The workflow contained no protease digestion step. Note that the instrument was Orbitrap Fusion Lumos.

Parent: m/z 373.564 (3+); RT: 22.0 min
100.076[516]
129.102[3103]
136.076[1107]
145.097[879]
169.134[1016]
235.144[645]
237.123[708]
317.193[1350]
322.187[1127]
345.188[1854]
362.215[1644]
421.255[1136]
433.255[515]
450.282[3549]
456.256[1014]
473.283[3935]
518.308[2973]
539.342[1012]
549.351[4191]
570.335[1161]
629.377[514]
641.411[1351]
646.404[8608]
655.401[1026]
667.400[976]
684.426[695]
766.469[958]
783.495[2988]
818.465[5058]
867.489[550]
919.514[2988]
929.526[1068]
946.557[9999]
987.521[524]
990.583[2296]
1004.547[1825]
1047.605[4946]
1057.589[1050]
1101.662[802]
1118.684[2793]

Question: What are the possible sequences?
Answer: RTSKPVFRK
Est. probability: 99%

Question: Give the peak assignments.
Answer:
646.40  y(5)
549.35  y(4)
473.28  b(4)
450.28  y(3)
129.10  y(1)-H2O
1118.68  prec
345.19  b(3)
317.19  a(3)
570.34  b(5)
456.26  b(4)-NH3
433.26  y(3)-NH3
629.38  y(5)-NH3

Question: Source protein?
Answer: Transmembrane protein 126A (TMEM126A, Q9H061), residues 150 to 158.

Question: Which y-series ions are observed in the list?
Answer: y3, y4 and y5.

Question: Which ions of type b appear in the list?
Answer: b3, b4 and b5.